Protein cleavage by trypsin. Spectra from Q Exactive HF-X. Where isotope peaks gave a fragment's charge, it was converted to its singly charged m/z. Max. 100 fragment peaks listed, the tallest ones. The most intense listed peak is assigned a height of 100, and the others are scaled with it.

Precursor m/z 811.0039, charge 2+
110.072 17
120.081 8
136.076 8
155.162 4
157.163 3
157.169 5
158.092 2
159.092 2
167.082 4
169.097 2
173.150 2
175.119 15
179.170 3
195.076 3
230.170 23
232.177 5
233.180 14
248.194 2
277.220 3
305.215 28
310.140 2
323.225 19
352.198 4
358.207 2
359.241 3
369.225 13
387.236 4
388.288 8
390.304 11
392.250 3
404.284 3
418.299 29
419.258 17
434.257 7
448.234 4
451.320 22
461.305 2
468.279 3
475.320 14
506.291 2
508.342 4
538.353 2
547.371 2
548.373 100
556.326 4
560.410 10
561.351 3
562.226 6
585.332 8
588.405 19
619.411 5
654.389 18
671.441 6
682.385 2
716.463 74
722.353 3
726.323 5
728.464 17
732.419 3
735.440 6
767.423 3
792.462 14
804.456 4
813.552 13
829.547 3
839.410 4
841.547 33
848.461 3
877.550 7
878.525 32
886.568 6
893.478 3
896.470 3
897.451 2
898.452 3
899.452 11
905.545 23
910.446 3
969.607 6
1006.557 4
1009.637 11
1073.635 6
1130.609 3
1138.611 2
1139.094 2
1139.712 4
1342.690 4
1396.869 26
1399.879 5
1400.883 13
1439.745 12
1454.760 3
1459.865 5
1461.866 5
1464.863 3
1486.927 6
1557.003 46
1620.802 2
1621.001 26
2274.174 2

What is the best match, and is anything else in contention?
[TMTpro]-LGLM[Oxidation]GLPAPK[TMTpro]
Conf.: confident, 99%

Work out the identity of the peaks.
305.215 is whole tag, 390.304 is a(1), 418.299 is b(1), 451.320 is y(1), 475.320 is b(2), 548.373 is y(2), 560.410 is a(3), 588.405 is b(3), 619.411 is y(3), 671.441 is b(4)-CH4SO, 716.463 is y(4), 728.464 is b(5)-CH4SO, 735.440 is b(4), 792.462 is b(5), 829.547 is y(5), 841.547 is b(6)-CH4SO, 877.550 is a(6), 886.568 is y(6), 905.545 is b(6), 969.607 is y(7)-CH4SO, 1009.637 is b(8)-CH4SO, 1073.635 is b(8), 1139.712 is y(9)-CH4SO, 1621.001 is parent

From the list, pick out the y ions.
y1, y2, y3, y4, y5 and y6.

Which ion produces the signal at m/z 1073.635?
At m/z 1073.635: b(8), corresponding to the first 8 residues (LGLMGLPA), charge 1+.

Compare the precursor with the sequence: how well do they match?
By calculation the m/z is 811.0038, which means an error of +0.2 ppm.